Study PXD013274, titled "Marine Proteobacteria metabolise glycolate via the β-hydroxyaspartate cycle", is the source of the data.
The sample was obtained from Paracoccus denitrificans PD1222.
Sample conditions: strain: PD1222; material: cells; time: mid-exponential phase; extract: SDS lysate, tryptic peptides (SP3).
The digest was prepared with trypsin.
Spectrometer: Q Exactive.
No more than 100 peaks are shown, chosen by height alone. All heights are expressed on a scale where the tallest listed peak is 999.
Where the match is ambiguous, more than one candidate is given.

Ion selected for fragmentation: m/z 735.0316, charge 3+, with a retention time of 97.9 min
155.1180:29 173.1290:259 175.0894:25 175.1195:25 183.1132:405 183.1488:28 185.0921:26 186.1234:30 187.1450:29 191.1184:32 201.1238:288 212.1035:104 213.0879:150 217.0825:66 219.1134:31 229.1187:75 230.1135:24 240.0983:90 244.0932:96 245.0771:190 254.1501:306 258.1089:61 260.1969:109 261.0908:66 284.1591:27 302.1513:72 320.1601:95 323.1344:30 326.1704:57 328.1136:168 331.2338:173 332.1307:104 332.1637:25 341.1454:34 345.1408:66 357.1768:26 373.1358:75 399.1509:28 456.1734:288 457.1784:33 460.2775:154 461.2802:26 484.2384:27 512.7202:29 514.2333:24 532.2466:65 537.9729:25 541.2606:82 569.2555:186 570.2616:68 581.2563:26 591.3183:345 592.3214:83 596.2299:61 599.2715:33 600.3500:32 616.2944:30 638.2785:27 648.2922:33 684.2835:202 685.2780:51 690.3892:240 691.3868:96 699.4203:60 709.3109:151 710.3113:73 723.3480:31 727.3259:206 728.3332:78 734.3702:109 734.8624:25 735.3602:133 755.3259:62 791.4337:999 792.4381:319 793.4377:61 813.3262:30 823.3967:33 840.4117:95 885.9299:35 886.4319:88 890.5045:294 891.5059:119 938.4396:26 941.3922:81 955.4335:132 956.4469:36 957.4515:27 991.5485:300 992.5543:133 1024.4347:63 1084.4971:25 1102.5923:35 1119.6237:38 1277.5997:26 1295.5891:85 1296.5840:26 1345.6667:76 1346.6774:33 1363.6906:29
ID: ISAPDDQIDEQTVTVMEALK - 99%
Modifications: none
Monoisotopic mass: 2202.0726 Da
Error: +0.2 ppm
Source protein: Cell division protein FtsX (Pden_2016, A1B3L4)
Species: Paracoccus denitrificans
Annotated peaks: 173.13 -> a2, 183.11 -> b2-H2O, 185.09 -> PD-CO internal, 201.12 -> b2, 212.10 -> QT-H2O internal, 213.09 -> PD internal, 217.08 -> DE-CO internal, 229.12 -> ID internal, 230.11 -> QT internal, 240.10 -> EQ-H2O internal, 244.09 -> DQ internal, 245.08 -> DE internal, 254.15 -> b3-H2O, 258.11 -> EQ internal, 260.20 -> y2, 261.09 -> ME internal, 328.11 -> PDD internal, 331.23 -> y3, 332.13 -> MEA internal, 332.16 -> TVM internal, 357.18 -> DQI internal, 373.14 -> DEQ internal, 399.15 -> APDD internal, 456.17 -> PDDQ internal, 457.18 -> PDDQ internal iso1, 460.28 -> y4, 461.28 -> y4 iso1, 484.24 -> b5, 569.26 -> PDDQI internal, 570.26 -> PDDQI internal iso1, 581.26 -> b6-H2O, 591.32 -> y5, 592.32 -> y5 iso1, 599.27 -> b6, 684.28 -> PDDQID internal, 690.39 -> y6, 691.39 -> y6 iso1, 709.31 -> b7-H2O, 710.31 -> b7-H2O iso1, 727.33 -> b7, 728.33 -> b7 iso1, 791.43 -> y7, 792.44 -> y7 iso1, 793.44 -> y7 iso2, 823.40 -> b8-NH3, 840.41 -> b8, 890.50 -> y8, 891.51 -> y8 iso1, 955.43 -> b9, 991.55 -> y9, 992.55 -> y9 iso1, 1084.50 -> b10, 1102.59 -> y10-NH3, 1119.62 -> y10, 1295.59 -> b12-H2O, 1296.58 -> b12-H2O iso1, 1345.67 -> y12-H2O, 1346.68 -> y12-H2O iso1, 1363.69 -> y12